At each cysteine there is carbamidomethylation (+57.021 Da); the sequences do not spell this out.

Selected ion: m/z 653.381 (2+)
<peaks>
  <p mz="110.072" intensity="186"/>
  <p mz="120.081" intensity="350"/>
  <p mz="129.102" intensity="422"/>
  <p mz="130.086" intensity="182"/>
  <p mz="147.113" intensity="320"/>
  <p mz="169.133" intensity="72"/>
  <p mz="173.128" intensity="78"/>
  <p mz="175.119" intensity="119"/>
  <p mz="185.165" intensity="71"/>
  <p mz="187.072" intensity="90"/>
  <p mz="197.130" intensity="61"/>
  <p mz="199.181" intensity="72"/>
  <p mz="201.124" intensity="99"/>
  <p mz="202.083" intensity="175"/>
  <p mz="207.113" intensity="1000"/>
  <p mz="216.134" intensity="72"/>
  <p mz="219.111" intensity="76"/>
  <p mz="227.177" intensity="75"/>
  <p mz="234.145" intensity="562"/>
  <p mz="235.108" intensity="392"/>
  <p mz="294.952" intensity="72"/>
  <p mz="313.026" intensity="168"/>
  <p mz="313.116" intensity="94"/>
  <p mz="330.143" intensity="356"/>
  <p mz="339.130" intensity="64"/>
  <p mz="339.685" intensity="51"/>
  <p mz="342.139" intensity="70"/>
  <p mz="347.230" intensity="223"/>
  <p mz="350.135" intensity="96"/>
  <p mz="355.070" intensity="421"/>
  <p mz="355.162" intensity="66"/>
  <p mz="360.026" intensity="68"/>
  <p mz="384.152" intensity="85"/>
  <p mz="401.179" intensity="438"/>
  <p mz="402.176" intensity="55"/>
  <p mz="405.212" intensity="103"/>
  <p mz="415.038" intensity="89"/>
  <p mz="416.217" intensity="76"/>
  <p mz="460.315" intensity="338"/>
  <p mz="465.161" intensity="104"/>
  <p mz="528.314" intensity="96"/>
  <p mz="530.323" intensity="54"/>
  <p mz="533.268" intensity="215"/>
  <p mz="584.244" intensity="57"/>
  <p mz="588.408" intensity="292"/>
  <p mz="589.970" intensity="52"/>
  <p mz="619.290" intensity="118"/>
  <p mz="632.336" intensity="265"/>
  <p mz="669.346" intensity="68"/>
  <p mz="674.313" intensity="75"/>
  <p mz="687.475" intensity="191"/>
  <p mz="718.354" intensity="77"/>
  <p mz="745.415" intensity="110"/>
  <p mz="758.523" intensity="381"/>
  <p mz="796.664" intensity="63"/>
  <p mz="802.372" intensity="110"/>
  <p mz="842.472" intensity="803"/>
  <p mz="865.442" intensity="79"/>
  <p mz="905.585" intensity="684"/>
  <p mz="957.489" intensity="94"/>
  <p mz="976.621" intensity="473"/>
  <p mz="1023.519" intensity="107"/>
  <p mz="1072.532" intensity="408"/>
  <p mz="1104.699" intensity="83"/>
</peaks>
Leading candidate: SNQAFAVKIISK 99%
Share of listed intensity explained: 49% | Taxon: Homo sapiens | Precursor neutral mass: 1304.747 Da | Order taken from the database: S1-N2
Ion assignments: y8 at 905.585 | y2 at 234.145 | y9 at 976.621 | b4 at 401.179 | y1-18 at 129.102 | y7 at 758.523 | b3 at 330.143 | imm. F at 120.081 | y4 at 460.315 | y1 at 147.113 | y5 at 588.408 | y3 at 347.230 | y6 at 687.475 | y1-17 at 130.086 | b2 at 202.083 | b6 at 619.290 | internal-IS at 201.124 | b3-17 at 313.116 | b4-17 at 384.152 | internal-IS-28 at 173.128 | b7 at 718.354 | internal-II at 227.177 | internal-II-28 at 199.181 | y2-18 at 216.134

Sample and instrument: In terms of species, the sample is from Homo sapiens. Proteins were subjected to digestion with trypsin. The method of fragmentation was HCD.